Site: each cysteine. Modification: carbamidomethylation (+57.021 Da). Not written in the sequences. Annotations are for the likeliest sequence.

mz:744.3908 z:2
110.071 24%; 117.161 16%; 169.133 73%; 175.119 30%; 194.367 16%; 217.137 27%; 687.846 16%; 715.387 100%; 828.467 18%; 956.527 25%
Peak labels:
175.119,y1 +R
715.387,y6
828.467,y7 +I
956.527,y9 +GA
687.846,y13^2+
217.137,a2
Candidates, best first:
1) LMSAEGAIPLQAMR (prob. 0.90)
Modifications: none
Chemical formula: C63H110N18O19S2
Monoisotopic mass: 1486.7636 Da
Explained intensity: 63%
Bond coverage: 5 of 13
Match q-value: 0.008
Measured neutral mass: 1486.767 Da
Residues the ladder does not order: M2-E5, G6-A7, P9-M13

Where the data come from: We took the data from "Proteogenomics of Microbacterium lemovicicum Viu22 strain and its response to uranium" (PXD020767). Sample origin: Microbacterium sp. LEw-1055. The sample: strain: Viu22. The enzyme used for digestion was trypsin. The spectra were recorded on Q Exactive HF.